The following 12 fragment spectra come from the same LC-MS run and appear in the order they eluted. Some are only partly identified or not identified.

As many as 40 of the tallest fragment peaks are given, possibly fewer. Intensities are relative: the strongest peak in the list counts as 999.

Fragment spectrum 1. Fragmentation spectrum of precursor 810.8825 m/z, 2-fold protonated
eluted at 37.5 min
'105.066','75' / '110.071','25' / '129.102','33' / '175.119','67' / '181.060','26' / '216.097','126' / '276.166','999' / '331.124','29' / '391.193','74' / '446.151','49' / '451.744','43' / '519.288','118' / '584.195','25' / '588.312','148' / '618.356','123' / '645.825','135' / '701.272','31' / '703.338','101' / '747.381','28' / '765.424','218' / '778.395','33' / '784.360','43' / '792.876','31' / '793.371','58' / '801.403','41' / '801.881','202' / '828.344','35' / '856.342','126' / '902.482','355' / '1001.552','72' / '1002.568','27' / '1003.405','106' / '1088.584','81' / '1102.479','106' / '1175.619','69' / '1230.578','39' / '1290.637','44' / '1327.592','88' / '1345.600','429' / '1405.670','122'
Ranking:
- SQDDSSVHFVKDTR: 99%
Peak labels: H immonium at 110.07; y1 at 175.12; b2 at 216.10; y2 at 276.17; b3 at 331.12; y3 at 391.19; b4 at 446.15; y7 2+ at 451.74; y4 at 519.29; y10 2+ at 588.31; y5 at 618.36; y11 2+ at 645.83; b7-H2O at 701.27; y12 2+ at 703.34; y6 at 765.42; p-H2O 2+ at 801.88; a8 at 828.34; b8 at 856.34; y7 at 902.48; y8 at 1001.55; b9 at 1003.41; y9 at 1088.58; b10 at 1102.48; y10 at 1175.62; b11 at 1230.58; y11 at 1290.64; b12-H2O at 1327.59; b12 at 1345.60; y12 at 1405.67

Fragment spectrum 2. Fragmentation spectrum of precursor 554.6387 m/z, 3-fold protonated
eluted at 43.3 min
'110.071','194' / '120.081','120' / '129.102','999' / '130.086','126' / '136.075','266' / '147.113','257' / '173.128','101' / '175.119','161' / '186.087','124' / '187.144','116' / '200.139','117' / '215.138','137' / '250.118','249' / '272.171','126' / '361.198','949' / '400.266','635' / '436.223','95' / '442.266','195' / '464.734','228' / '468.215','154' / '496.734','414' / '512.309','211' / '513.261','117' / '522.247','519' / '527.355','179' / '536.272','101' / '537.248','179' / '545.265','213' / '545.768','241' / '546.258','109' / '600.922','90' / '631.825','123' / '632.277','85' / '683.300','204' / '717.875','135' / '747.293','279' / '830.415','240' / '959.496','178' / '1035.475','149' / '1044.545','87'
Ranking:
- KVFAEKPAEFDPRK: 90%
Peak labels: F immonium at 120.08; y1-H2O at 129.10; y1-NH3 at 130.09; y1 at 147.11; y3 at 400.27; b11 2+ at 631.83; y12 2+ at 717.88; y8 at 959.50

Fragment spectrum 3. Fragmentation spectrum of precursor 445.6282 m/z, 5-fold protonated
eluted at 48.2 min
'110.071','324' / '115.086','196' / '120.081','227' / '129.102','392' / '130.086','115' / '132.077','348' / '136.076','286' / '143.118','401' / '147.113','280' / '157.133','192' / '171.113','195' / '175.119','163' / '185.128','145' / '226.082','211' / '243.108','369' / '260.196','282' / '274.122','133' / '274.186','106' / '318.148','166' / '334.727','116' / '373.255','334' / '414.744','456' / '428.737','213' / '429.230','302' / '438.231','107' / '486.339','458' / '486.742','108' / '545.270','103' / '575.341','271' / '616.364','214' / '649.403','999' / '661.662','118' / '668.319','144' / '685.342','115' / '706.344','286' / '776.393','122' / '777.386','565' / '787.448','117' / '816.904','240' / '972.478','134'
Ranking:
- VAAVNHPSLPEHPDHALYEK: 90%
Peak labels: H immonium at 110.07; y1-H2O at 129.10; y1-NH3 at 130.09; Y immonium at 136.08; a2 at 143.12; y1 at 147.11; b2 at 171.11; b5-NH3 at 438.23; y8 2+ at 486.74; y17 3+ at 661.66; y11 2+ at 668.32; y18 3+ at 685.34; y14 2+ at 816.90; y8 at 972.48

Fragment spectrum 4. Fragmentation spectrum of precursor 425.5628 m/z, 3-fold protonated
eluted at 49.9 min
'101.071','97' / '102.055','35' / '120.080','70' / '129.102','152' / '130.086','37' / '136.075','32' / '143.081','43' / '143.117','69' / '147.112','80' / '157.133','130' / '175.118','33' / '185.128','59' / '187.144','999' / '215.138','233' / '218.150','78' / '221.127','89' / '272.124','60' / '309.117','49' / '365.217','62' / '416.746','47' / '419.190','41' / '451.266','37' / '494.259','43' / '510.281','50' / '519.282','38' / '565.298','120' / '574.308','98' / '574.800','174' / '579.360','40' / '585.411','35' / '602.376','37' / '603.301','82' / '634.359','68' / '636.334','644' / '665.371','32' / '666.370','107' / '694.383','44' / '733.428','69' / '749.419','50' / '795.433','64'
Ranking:
- ENGAAVVMDLKK: 90%
Peak labels: a1 at 102.06; y1-H2O at 129.10; y1-NH3 at 130.09; y1 at 147.11; y7 2+ at 416.75; y5 at 634.36; y6 at 733.43

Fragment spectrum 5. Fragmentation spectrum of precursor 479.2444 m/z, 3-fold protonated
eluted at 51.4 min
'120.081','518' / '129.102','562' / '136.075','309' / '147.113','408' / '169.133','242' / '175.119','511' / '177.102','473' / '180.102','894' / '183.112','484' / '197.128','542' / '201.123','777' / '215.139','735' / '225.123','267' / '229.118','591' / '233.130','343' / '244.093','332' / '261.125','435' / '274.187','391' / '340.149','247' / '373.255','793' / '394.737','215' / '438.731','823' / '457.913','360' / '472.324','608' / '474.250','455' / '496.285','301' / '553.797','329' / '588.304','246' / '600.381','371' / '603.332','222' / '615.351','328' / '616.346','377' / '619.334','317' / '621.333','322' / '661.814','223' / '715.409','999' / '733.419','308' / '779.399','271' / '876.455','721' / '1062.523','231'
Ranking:
- IM(+15.99)LDAPYTRPDK: 99%
Peak labels: y1-H2O at 129.10; Y immonium at 136.08; y1 at 147.11; y3 2+ at 180.10; b2-CH4SO at 197.13; a2 at 233.13; b2 at 261.13; y7 2+ at 438.73; p-CH4SO 3+ at 457.91; y8 2+ at 474.25; y10 2+ at 588.30; y5 at 616.35; y11 2+ at 661.81; y6 at 779.40; y7 at 876.46; y9 at 1062.52
Further peaks fit a co-eluting peptide: ELDQVVVR (2+), giving y1 at 175.12; y2 at 274.19; y3 at 373.26; y4 at 472.32; y5 at 600.38; y6 at 715.41

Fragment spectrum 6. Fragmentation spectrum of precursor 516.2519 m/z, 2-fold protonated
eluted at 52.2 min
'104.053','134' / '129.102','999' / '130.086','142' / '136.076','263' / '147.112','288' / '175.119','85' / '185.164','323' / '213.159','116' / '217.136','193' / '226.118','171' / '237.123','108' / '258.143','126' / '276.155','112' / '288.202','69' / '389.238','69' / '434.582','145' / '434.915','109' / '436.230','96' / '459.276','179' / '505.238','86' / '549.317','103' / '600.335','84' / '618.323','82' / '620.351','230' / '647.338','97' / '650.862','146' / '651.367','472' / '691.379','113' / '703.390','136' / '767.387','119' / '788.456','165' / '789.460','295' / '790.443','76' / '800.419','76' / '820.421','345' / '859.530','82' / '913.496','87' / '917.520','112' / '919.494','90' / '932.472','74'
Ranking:
- YTM(+15.99)ALFNR: 99%
Peak labels: M immonium at 104.05; Y immonium at 136.08; y1 at 175.12; a2 at 237.12; y3 at 436.23; y4 at 549.32; y5 at 620.35; y6-CH4SO at 703.39; y6 at 767.39

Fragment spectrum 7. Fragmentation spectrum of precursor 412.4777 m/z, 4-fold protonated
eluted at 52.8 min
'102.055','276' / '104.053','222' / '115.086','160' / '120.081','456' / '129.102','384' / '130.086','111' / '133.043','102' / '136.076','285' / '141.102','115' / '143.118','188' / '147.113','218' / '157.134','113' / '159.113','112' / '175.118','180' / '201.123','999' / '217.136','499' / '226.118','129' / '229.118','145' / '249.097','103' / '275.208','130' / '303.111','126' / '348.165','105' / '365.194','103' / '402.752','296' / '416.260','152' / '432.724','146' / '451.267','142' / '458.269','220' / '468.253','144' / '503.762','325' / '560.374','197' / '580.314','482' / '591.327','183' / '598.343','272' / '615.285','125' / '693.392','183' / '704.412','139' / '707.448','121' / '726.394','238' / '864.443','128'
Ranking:
- QHVYSVEPFSVVKK: 99%
Peak labels: E immonium at 102.06; F immonium at 120.08; y1-H2O at 129.10; y1-NH3 at 130.09; Y immonium at 136.08; y1 at 147.11; b2-NH3 at 249.10; y2 at 275.21; b3-NH3 at 348.17; b3 at 365.19; y7 2+ at 402.75; y8-H2O 2+ at 458.27; y5 at 560.37; b5 at 615.29; y6 at 707.45

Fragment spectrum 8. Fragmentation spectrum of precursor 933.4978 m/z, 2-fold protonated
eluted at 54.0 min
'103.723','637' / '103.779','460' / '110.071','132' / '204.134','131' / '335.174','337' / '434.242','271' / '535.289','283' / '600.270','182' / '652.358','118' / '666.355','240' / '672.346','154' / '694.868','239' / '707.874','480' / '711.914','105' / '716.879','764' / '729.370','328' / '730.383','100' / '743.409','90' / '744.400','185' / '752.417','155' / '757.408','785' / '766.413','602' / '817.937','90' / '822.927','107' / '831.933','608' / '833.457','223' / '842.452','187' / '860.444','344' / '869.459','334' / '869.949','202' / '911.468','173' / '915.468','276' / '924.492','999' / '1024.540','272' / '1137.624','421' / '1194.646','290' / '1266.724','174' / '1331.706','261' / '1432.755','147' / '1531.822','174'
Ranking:
- AENERPTLIIGHTVMGK: 99%
Peak labels: H immonium at 110.07; y2 at 204.13; y3 at 335.17; y4 at 434.24; y5 at 535.29; b5 at 600.27; b12 2+ at 666.36; y6 at 672.35; b13-H2O 2+ at 707.87; y13 2+ at 711.91; b13 2+ at 716.88; y7 at 729.37; b14-H2O 2+ at 757.41; b14 2+ at 766.41; b15-H2O 2+ at 822.93; b15 2+ at 831.93; y15 2+ at 833.46; y8 at 842.45; b16 2+ at 860.44; p-H2O 2+ at 924.49; b9 at 1024.54; b10 at 1137.62; b11 at 1194.65; y12 at 1266.72; b12 at 1331.71; b13 at 1432.76; b14 at 1531.82

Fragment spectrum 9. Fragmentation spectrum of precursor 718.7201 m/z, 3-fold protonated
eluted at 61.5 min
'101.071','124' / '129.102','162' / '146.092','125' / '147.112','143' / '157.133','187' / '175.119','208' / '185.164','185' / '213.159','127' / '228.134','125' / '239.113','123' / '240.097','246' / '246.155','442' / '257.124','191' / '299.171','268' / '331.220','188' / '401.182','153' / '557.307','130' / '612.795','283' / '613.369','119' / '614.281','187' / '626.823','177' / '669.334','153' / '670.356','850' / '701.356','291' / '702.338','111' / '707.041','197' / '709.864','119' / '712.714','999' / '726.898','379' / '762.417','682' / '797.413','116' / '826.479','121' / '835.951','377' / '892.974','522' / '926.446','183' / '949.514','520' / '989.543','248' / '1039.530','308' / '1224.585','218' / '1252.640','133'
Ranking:
- QQLNFALPEGASIKPNDRR: 99%
Peak labels: a1 at 101.07; y1 at 175.12; internal LN at 228.13; b2-H2O at 239.11; b2-NH3 at 240.10; b2 at 257.12; y2 at 331.22; y10 2+ at 557.31; y12 2+ at 670.36; p-H2O 3+ at 712.71; y13 2+ at 726.90; y14 2+ at 762.42; y15 2+ at 835.95; y16 2+ at 892.97; y17 2+ at 949.51

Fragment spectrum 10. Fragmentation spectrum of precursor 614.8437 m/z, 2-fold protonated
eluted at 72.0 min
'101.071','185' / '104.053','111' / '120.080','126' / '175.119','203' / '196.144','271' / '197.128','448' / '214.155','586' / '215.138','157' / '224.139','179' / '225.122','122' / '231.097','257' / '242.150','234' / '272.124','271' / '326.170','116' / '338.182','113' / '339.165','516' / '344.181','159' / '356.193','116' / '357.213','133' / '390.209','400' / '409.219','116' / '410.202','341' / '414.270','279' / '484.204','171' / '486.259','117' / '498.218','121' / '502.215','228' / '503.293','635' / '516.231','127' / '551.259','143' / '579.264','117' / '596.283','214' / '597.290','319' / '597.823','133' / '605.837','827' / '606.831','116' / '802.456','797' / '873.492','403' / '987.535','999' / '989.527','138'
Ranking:
- QLNAWIISQR: 99%
Peak labels: a1 at 101.07; y1 at 175.12; a2 at 214.16; b2-H2O at 224.14; b2-NH3 at 225.12; b2 at 242.15; b3-H2O at 338.18; b3-NH3 at 339.17; b3 at 356.19; y3 at 390.21; b4-H2O at 409.22; b4-NH3 at 410.20; y4 at 503.29; b5-NH3 at 596.28; p-H2O 2+ at 605.84; y6 at 802.46; y7 at 873.49; y8 at 987.54

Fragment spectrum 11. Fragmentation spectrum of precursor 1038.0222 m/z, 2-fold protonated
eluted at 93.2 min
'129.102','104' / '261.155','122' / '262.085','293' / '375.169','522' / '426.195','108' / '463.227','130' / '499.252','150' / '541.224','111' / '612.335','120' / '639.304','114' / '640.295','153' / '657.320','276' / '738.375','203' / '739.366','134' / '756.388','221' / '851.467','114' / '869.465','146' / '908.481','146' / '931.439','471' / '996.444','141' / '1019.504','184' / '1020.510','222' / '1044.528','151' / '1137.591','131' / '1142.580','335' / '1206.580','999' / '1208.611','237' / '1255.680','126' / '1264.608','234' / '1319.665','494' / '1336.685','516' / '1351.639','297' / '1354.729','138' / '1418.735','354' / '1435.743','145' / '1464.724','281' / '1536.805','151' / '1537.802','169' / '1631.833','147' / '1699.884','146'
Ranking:
- AGDTVNVVLPLGNGFTM(+15.99)PEK: 90%
Peak labels: y1-H2O at 129.10; b5-H2O at 426.20; b6-NH3 at 541.22; b7-H2O at 639.30; b7-NH3 at 640.30; b7 at 657.32; b8-H2O at 738.38; b8-NH3 at 739.37; b8 at 756.39; b9-H2O at 851.47; b9 at 869.47; y9 at 996.44; y11-CH4SO at 1142.58; y11 at 1206.58; y12 at 1319.67; y13-CH4SO at 1354.73; y13 at 1418.74; b16-H2O at 1537.80; y15 at 1631.83

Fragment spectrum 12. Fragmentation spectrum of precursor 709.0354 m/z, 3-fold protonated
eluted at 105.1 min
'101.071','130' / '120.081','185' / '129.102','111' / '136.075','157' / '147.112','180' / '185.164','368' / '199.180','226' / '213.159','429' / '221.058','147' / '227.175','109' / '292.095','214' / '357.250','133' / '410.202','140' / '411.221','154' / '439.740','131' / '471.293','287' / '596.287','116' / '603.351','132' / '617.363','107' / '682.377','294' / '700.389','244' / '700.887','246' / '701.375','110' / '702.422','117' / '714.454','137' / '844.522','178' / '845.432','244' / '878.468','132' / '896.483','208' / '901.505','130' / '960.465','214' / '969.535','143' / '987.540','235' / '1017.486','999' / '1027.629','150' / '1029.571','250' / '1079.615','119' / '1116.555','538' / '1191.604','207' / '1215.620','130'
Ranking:
- AGEMNEALQVLDGLNVPVQK: 60%
Peak labels: a2 at 101.07; y1-H2O at 129.10; y1 at 147.11; y4 at 471.29; y9 at 969.54

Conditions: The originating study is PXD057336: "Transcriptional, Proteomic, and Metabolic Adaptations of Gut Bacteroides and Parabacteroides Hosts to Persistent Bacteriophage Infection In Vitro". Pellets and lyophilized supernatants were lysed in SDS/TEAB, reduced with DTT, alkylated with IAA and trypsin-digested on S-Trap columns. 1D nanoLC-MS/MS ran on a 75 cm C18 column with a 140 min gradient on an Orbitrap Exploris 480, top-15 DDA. Protease for the digest: trypsin. Measured on Orbitrap Exploris 480 (HCD).